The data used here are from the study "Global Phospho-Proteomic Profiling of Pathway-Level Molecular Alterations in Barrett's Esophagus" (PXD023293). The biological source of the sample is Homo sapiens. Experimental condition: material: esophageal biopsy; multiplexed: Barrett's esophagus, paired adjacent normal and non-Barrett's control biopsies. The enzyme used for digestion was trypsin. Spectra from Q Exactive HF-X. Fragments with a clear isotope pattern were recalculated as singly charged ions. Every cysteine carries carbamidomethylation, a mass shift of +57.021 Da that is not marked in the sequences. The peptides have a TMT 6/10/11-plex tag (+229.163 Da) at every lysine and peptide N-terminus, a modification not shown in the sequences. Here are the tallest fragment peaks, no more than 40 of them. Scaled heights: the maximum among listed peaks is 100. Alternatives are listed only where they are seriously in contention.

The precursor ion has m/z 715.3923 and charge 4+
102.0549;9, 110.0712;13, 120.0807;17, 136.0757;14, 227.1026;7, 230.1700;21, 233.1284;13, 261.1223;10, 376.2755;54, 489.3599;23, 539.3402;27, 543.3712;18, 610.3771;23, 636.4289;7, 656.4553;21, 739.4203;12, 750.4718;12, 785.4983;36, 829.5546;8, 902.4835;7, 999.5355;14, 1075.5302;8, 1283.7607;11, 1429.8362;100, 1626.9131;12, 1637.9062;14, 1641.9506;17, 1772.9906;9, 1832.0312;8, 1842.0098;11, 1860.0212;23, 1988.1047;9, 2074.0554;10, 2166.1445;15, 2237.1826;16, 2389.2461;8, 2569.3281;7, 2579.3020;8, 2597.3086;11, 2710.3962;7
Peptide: ISILEPETGKDMSPYEAYK, 0.99
Order not fixed by the main ion series: I1-I3, P6-D11
Interpreted peaks: 376.2755 [y1] | 785.4983 [b5] | 539.3402 [y2] | 610.3771 [y3] | 1860.0212 [b13] | 230.1700 [intact tag] | 656.4553 [b4] | 543.3712 [b3] | 1641.9506 [b11] | 136.0757 [imm. Y] | 999.5355 [y6] | 233.1284 [internal PY-28] | 739.4203 [y4] | 1842.0098 [b13-18] | 261.1223 [internal PY] | 2074.0554 [y14] | 1772.9906 [b12] | 102.0549 [imm. E] | 1832.0312 [a13] | 227.1026 [internal EP] | 902.4835 [y5]